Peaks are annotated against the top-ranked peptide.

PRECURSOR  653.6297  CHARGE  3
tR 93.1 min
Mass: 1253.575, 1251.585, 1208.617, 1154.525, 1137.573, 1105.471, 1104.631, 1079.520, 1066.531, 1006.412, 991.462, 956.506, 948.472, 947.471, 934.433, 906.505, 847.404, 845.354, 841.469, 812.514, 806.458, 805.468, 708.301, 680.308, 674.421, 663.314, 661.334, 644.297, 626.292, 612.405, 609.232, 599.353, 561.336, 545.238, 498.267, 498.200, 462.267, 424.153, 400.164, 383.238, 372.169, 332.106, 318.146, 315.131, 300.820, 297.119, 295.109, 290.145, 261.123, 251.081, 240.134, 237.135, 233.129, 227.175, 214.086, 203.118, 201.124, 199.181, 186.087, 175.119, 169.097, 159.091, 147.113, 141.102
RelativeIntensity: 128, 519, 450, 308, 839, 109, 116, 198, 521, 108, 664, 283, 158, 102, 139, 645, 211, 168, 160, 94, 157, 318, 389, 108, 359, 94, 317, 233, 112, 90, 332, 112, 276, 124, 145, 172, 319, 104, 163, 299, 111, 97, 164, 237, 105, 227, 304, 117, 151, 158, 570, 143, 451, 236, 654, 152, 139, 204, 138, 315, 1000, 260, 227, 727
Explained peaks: y(1) at 147.113 | W immonium at 159.091 | b(2) at 295.109 | internal EGQ-H2O at 297.119 | internal EGQ at 315.131 | internal PYG at 318.146 | y(3) at 383.238 | b(3) at 424.153 | y(4) at 498.267 | b(5)-CH4SO at 545.238 | b(5) at 609.232 | y(10)++ at 626.292 | y(5)-NH3 at 644.297 | y(5) at 661.334 | a(6) at 680.308 | b(6) at 708.301 | y(6) at 847.404 | y(7) at 934.433 | y(8) at 991.462 | y(9) at 1154.525 | y(10) at 1251.585
First choice: FM(ox)EGQVPYGSWYDHVK, probability 0.99
Molecular formula: C91H123N21O26S | Precursor error: +0.2 ppm | Intensity explained: 32% | Bonds covered: 12 of 15 | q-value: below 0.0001 | Observed mass: 1957.867 Da | Order not shown by the fragments: F1-M2, G4-Q5, H14-V15

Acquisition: Source organism: Rattus norvegicus. Enzymatic digestion was performed using trypsin. Data were collected with HCD fragmentation on Q Exactive.